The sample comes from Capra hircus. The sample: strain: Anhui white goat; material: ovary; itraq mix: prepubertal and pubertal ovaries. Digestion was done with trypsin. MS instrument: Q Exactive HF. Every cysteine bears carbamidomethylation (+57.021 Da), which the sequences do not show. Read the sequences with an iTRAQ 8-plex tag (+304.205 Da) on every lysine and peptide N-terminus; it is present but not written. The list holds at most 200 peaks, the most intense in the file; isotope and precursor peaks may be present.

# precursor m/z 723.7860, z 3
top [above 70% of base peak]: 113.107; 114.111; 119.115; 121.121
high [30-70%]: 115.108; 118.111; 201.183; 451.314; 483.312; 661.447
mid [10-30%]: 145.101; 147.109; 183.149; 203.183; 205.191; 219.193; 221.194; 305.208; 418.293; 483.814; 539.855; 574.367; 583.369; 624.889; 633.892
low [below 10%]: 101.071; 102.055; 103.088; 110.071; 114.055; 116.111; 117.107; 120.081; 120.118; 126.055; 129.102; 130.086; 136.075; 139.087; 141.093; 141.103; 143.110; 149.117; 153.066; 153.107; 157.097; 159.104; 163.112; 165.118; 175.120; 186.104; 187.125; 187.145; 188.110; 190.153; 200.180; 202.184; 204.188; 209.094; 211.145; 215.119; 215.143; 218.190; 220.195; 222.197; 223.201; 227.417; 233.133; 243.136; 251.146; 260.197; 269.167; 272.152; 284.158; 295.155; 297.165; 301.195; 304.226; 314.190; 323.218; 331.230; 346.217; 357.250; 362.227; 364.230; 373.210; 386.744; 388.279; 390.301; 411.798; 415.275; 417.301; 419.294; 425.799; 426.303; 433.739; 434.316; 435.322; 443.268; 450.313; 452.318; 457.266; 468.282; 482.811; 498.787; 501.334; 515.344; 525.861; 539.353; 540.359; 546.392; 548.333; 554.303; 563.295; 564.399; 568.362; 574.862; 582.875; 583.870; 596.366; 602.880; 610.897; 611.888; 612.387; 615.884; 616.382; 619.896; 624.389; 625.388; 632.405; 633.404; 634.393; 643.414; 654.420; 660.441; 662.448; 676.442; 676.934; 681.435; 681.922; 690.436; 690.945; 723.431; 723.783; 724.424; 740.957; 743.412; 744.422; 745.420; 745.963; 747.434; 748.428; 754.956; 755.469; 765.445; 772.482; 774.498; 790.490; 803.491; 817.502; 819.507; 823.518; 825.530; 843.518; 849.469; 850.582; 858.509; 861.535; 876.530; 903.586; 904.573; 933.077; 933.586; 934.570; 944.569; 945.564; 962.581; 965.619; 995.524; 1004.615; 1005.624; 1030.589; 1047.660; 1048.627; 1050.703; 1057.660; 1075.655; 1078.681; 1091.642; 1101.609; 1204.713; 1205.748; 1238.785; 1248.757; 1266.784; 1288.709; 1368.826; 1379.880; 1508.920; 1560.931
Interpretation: IKDLSTIEPLK - moderate, 65%; or LKDISTLEPLK - very low, 35%
Leucine and isoleucine cannot be told apart here.
Annotated peaks (top candidate):
- 451.314: y1
- 564.399: y2
- 661.447: y3
- 331.230: y3^2
- 790.490: y4
- 903.586: y5
- 1004.615: y6
- 1091.642: y7
- 602.880: y8^2
- 876.530: y10^2
- 418.293: b1
- 850.582: b2
- 425.799: b2^2
- 965.619: b3
- 483.312: b3^2
- 539.855: b4^2
- 583.369: b5^2
- 1266.784: b6
- 633.892: b6^2
- 690.436: b7^2
- 1508.920: b8
- 754.956: b8^2
- 803.491: b9^2
- 772.482: y4-H2O
- 386.744: y4-H2O^2
- 574.367: b5-H2O^2
- 1248.757: b6-H2O
- 624.889: b6-H2O^2
- 681.435: b7-H2O^2
- 681.922: b7-NH3^2
- 390.301: a1
- 1238.785: a6
- 723.783: precursor^3
- 183.149: internal-PL-CO
- 211.145: internal-PL
- 548.333: internal-KD
- 102.055: immonium E
- 305.208: tag ion
- 113.107: reporter
- 114.111: reporter
- 115.108: reporter
- 116.111: reporter
- 117.107: reporter
- 118.111: reporter
- 119.115: reporter
- 120.118: reporter
- 121.121: reporter
- 419.294: b1 isotope
- 426.303: b2^2 isotope
- 452.318: y1 isotope
- 483.814: b3^2 isotope
- 540.359: b4^2 isotope
- 583.870: b5^2 isotope
- 625.388: b6-H2O^2 isotope
- 634.393: b6^2 isotope
- 662.448: y3 isotope
- 1005.624: y6 isotope